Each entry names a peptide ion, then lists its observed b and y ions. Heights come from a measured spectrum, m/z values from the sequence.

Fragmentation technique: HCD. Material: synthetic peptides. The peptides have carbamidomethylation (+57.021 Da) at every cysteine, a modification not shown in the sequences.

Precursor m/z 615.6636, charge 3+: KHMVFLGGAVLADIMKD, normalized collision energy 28
134.045	190	y1+
262.140	224	y2+
378.715	52	b6++
393.180	155	y3+
403.210	138	y7++
435.736	190	b8++
452.744	103	y8++
471.255	672	b9++
496.270	155	b4+
506.264	138	y4+
520.789	723	b10++
577.331	293	b11++
601.826	52	y12++
612.850	172	b12++
621.291	379	y5+
643.338	172	b5+
670.363	190	b13++
692.328	844	y6+
724.895	172	y14++
726.905	121	b14++
756.423	138	b6+
792.425	52	b15++
805.412	999	y7+
813.444	138	b7+
856.473	155	b16++
870.465	138	b8+
904.481	241	y8+
941.503	603	b9+
1040.571	310	b10+
1089.561	155	y11+

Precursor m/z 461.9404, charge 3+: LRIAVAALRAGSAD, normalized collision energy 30
134.045	809	y1+
205.082	150	y2+
270.192	70	b2+
277.195	20	b5++
383.277	30	b3+
454.314	330	b4+
482.824	190	b9++
518.343	40	b10++
546.854	180	b11++
553.382	400	b5+
576.274	190	y6+
590.370	789	b12++
624.419	300	b6+
625.888	999	b13++
689.358	320	y7+
695.456	160	b7+
760.395	250	y8+
831.432	140	y9+

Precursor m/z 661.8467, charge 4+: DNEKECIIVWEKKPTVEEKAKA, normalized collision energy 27
388.648	100	b6++
501.732	100	b8++
515.287	200	y13+++
548.310	300	y14+++
586.005	200	y15+++
614.867	100	y11++
657.340	300	b16+++
675.367	100	y6+
679.388	200	y12++
762.756	100	y19+++
772.428	999	y13++
776.288	300	b6+
821.962	699	y14++
878.504	300	y15++
889.372	400	b7+
972.536	200	y9+
1002.456	200	b8+

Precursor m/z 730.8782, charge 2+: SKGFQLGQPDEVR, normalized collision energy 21
175.119	180	y1+
216.134	400	b2+
274.187	440	y2+
403.230	320	y3+
420.224	160	b4+
548.283	220	b5+
615.310	999	y5+
661.367	410	b6+
687.362	220	y12++
743.368	170	y6+
800.390	799	y7+
846.447	619	b8+
913.474	360	y8+
1041.532	470	y9+
1058.526	190	b10+
1187.569	390	b11+
1188.601	200	y10+
1245.622	709	y11+

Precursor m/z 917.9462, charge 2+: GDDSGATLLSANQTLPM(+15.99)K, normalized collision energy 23
147.113	14	y1+
391.201	999	y3+
503.173	82	b6+
504.285	110	y4+
604.221	82	b7+
605.333	55	y5+
717.305	164	b8+
733.391	27	y6+
830.389	233	b9+
847.434	110	y7+
988.458	41	b11+
1005.503	493	y9+
1102.501	14	b12+
1118.587	315	y10+
1230.560	27	b13+
1231.672	110	y11+
1331.607	41	b14+
1332.719	96	y12+
1444.691	164	b15+

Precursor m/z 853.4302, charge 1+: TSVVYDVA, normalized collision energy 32
189.087	203	b2+
189.123	152	y2+
288.155	999	b3+
304.150	17	y3+
387.224	491	b4+
467.214	34	y4+
550.287	102	b5+
665.314	169	b6+

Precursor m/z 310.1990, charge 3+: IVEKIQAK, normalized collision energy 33
147.113	539	y1+
218.150	679	y2+
294.197	70	y5++
346.208	589	y3+
459.293	999	y4+
470.297	60	b4+
587.388	519	y5+
716.430	400	y6+

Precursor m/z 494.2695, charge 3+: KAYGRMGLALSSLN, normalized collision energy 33
133.061	999	y1+
200.139	20	b2+
246.145	50	y2+
439.239	30	b8++
474.758	170	b9++
531.300	140	b10++
574.816	90	b11++
604.330	30	y6+
618.332	90	b12++
674.874	10	b13++
877.471	10	b8+
948.508	30	b9+
1061.577	10	y10+

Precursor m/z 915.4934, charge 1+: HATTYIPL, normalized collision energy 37
209.103	999	b2+
229.155	80	y2+
310.151	130	b3+
411.199	120	b4+
574.262	160	b5+

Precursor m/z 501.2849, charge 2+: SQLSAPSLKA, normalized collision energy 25
216.098	969	b2+
218.150	70	y2+
329.182	210	b3+
331.234	10	y3+
393.740	20	y8++
416.214	40	b4+
418.266	10	y4+
457.769	20	y9++
487.251	30	b5+
515.319	250	y5+
586.356	140	y6+
673.388	669	y7+
784.420	20	b8+
786.472	999	y8+

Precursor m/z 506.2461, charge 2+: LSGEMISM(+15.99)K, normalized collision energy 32
147.113	150	y1+
201.123	579	b2+
258.145	50	b3+
294.148	190	y2+
313.156	20	y5++
381.180	699	y3+
387.187	80	b4+
406.188	10	y7++
494.264	300	y4+
518.228	110	b5+
625.305	400	y5+
754.347	100	y6+
811.369	829	y7+
865.379	10	b8+
898.401	999	y8+

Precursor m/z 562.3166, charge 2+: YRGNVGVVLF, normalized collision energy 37
166.086	260	y1+
279.170	210	y2+
320.172	30	b2+
324.167	50	b6++
373.701	20	b7++
491.236	30	b4+
590.305	40	b5+
647.326	450	b6+
746.394	999	b7+
845.463	669	b8+
958.547	80	b9+